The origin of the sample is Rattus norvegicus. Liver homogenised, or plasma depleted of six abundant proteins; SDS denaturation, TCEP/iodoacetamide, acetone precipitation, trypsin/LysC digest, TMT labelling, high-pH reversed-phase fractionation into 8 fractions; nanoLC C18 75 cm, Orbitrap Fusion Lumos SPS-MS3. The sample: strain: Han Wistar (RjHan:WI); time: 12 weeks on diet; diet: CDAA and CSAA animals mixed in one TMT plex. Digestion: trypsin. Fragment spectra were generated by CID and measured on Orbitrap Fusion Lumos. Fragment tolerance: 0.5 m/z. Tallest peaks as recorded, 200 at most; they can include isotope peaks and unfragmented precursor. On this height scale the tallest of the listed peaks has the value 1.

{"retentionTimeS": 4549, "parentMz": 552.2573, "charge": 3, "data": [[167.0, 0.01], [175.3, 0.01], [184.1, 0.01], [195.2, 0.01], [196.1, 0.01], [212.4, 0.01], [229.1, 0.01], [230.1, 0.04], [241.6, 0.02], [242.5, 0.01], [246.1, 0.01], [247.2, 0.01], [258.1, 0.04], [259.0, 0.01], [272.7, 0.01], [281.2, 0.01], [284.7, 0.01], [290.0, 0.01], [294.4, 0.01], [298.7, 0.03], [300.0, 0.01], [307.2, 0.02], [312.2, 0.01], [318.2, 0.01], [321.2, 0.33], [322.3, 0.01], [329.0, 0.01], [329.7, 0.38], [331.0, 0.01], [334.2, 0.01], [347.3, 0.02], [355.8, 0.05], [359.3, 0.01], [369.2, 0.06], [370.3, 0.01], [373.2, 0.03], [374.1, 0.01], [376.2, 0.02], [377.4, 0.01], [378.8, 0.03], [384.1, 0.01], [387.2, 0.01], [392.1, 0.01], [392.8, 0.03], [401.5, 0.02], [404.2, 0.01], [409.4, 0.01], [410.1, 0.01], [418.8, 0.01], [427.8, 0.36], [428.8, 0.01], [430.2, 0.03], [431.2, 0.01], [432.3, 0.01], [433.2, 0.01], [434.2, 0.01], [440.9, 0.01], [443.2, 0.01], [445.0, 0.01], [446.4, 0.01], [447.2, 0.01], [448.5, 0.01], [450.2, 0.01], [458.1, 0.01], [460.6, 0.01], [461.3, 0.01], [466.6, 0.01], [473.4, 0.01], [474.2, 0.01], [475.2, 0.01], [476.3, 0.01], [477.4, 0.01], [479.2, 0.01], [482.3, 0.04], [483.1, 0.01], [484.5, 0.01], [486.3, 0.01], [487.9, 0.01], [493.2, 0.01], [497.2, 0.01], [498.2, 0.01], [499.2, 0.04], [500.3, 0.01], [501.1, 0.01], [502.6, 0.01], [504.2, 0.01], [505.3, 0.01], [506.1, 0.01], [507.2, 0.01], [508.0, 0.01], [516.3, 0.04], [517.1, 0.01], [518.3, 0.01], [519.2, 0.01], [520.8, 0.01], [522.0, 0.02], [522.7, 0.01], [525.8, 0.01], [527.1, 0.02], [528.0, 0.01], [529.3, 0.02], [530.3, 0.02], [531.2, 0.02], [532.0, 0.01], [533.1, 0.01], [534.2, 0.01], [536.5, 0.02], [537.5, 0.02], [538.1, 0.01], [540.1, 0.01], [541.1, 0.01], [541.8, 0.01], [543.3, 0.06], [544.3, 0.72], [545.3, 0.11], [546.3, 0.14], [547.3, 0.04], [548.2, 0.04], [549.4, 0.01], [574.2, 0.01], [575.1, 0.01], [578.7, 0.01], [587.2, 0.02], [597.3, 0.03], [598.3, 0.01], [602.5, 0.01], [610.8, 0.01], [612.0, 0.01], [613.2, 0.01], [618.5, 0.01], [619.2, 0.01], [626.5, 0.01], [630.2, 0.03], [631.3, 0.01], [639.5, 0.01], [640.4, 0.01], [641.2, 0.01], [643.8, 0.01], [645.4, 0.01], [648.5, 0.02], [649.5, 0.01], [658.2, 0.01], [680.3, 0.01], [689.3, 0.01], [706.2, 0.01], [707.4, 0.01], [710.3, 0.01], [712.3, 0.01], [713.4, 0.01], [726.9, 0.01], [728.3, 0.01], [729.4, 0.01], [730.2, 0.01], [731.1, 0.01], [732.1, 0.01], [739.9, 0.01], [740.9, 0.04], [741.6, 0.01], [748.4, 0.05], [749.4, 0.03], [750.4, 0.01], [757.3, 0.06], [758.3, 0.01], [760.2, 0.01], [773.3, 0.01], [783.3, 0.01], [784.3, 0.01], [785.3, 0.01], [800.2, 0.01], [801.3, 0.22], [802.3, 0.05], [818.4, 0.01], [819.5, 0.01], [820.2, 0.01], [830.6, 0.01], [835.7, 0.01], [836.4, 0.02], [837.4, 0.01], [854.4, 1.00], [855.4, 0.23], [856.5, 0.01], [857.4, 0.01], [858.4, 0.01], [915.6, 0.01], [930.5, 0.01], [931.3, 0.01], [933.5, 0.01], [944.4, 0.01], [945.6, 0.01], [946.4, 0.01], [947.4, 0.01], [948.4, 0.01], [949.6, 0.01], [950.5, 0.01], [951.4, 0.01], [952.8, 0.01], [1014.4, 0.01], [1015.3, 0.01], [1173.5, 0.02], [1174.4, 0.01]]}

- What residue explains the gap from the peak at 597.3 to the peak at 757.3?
  The match is cysteine (C) with carbamidomethylation: gap 160.0, residue mass 160.0.

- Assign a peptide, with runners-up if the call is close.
  1. [+229.1629]-EANPC[+57.0215]PC[+57.0215]DIGHR: 0.99

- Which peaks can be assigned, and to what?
  321.2 [b4++]; 369.2 [y3+]; 370.3 [y3+ isotope]; 427.8 [y7++]; 430.2 [b2+]; 431.2 [b2+ isotope]; 482.3 [y4+]; 483.1 [y4+ isotope]; 516.3 [a3+]; 544.3 [b3+]; 545.3 [b3+ isotope]; 546.3 [parent-H2O+++]; 587.2 [b8++]; 597.3 [y5+]; 598.3 [y5+ isotope]; 740.9 [b11++]; 757.3 [y6+]; 758.3 [y6+ isotope]; 801.3 [b5+]; 802.3 [b5+ isotope]; 836.4 [y7-H2O+]; 837.4 [y7-H2O+ isotope]; 854.4 [y7+]; 855.4 [y7+ isotope]; 1173.5 [b8+]; 1174.4 [b8+ isotope]

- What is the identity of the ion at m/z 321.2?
  m/z 321.2 represents b4++, namely the first 4 residues (EANP), charge 2+.

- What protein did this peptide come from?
  Carboxymethylenebutenolidase homolog (Cmbl, Q7TP52), residues 4 to 15.

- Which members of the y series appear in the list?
  y3, y4, y5, y6 and y7.

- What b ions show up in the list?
  b2, b3, b4, b5, b8 and b11.